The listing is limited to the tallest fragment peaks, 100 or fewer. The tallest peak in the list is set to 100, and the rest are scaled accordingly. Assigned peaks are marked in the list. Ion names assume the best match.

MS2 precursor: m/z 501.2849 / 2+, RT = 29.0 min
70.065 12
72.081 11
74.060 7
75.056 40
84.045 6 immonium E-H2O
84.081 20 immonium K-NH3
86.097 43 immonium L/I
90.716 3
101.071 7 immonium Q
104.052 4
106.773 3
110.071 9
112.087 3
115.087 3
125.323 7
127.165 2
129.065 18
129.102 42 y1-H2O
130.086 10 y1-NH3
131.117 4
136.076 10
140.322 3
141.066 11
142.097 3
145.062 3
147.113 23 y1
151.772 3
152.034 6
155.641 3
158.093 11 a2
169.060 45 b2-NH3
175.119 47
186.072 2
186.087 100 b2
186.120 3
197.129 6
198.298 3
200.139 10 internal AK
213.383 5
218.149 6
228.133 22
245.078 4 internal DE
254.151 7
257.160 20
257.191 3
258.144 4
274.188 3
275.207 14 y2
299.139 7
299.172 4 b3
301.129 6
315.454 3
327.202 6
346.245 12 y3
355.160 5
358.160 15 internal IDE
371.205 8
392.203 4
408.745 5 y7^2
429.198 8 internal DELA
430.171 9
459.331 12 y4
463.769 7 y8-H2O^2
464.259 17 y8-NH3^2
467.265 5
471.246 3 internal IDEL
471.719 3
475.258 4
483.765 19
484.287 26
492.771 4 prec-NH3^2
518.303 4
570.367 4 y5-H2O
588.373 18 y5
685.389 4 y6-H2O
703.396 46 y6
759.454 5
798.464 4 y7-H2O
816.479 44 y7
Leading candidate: GQIDELAKK (confident, 99%)
Mods: none; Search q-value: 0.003; Source protein: Enoyl-[acyl-carrier-protein] reductase [NADH] (SAMN05192540_3339, A0A1H4T2U1); Residues whose order the peaks leave open: G1-Q2

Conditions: Species of origin: Maribacter sp. MAR_2009_72. Sample details: strain: MAR_2009_72 (DSM 29384); material: cells; medium: HaHa_100V with 0.3 g/L casamino acids; treatment: galactose; dose: 2 g/L; time: harvest at OD600 0.25. Enzymatic digestion was performed using trypsin. MS/MS on Q Exactive HF, fragmentation by HCD.